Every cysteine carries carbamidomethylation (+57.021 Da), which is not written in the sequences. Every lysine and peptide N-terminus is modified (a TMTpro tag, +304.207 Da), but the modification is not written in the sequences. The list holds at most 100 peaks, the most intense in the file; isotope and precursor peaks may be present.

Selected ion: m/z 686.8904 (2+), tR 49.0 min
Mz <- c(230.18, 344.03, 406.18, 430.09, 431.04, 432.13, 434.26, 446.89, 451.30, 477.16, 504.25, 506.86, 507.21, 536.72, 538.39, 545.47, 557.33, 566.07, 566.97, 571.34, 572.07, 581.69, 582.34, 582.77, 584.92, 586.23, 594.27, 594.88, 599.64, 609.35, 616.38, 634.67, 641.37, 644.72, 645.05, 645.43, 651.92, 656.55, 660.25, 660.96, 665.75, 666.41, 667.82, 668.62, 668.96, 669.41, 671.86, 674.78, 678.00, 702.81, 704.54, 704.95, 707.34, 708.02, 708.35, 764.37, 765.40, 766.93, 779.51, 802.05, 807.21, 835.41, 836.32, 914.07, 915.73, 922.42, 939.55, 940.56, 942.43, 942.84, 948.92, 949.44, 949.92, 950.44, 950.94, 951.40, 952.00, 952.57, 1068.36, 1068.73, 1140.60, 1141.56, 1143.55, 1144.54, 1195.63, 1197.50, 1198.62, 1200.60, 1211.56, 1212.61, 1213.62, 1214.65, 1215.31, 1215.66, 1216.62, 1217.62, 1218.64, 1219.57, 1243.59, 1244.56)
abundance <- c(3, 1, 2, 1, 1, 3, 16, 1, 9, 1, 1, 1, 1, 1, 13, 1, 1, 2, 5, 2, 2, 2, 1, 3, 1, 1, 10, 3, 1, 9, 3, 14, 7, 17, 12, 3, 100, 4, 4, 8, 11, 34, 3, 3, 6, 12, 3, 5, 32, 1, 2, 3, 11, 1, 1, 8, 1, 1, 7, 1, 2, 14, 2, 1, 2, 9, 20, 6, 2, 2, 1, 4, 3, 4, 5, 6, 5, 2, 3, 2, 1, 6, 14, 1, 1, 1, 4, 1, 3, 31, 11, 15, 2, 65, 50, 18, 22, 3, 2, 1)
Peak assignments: 451.30 [y_1 +K]; 538.39 [y_2 +S]; 609.35 [y_3 +A]; 666.41 [y_4 +G]; 779.51 [y_5 +L]; 939.55 [y_6 +C]; 434.26 [b_1 +E]; 594.27 [b_2 +C]; 707.34 [b_3 +L]; 764.37 [b_4 +G]; 835.41 [b_5 +A]; 922.42 [b_6 +S]; 406.18 [a_1]; 678.00 [precursor-H2O++]; 765.40 [b_4 isotope]; 836.32 [b_5 isotope]; 940.56 [y_6 isotope]
Top hit: ECLGASK (firm)
PTMs: only the fixed ones | Precursor mass error: -1.1 ppm | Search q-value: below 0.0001

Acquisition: Organism: Streptomyces formicae. Experimental condition: material: whole-cell biomass; medium: SFM agar; time: 5 days growth. Peptides were produced with trypsin as the protease. Setup: Orbitrap Eclipse, CID. Fragments were measured at unit resolution, so match them within 0.5 m/z.